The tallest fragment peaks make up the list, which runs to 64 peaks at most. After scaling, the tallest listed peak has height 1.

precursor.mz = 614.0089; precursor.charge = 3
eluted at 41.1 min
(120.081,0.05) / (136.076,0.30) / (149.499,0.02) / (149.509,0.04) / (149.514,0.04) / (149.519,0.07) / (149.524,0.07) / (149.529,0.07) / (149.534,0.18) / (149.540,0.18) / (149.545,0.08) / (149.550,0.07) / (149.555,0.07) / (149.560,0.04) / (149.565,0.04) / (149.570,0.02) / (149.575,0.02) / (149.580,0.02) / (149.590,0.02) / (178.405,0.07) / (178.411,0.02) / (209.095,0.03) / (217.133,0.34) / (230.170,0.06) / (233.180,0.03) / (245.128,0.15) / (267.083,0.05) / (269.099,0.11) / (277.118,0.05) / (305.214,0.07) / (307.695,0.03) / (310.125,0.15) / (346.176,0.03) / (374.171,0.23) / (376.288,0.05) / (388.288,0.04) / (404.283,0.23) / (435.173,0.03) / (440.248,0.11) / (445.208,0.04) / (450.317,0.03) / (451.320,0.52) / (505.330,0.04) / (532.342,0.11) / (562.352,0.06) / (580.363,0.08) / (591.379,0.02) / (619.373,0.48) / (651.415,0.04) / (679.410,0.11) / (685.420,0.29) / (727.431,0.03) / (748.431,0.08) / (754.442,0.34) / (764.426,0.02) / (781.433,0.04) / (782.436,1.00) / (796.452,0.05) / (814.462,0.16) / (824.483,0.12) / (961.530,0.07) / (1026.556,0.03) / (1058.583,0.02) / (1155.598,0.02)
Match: (tmtpro)-VTGGYPFEAYK(tmtpro)
Conf.: confident, 99%
Could also be: n/a
Monoisotopic mass: 1839.0064 Da
Precursor mass error: -0.8 ppm
Explained intensity: 66%
Cleavages seen: 10 of 10
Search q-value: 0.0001
Protein: Ubiquitin-like modifier-activating enzyme 6 (UBA6, A0AVT1)
Position in protein: 912-922
Taxon: Homo sapiens
Fragment matches: 120.08 [Imm-F], 136.08 [Imm-Y], 217.13 [int. PF-CO], 245.13 [int. PF], 277.12 [int. FE], 305.21 [tag ion], 307.70 [y2^2], 374.17 [int. PFE], 376.29 [a1], 404.28 [b1], 445.21 [int. PFEA], 451.32 [y1], 505.33 [b2], 562.35 [b3], 591.38 [a4], 619.37 [b4], 685.42 [y3], 754.44 [a5], 764.43 [b5-H2O], 782.44 [b5], 796.45 [y4-H2O], 814.46 [y4], 961.53 [y5], 1026.56 [b7], 1058.58 [y6], 1155.60 [b8]

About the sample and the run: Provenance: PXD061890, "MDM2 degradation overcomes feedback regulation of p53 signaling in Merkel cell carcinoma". Sampled organism(s): Homo sapiens. Digested with trypsin. Fragmentation was carried out by HCD, with Orbitrap Fusion Lumos as the instrument.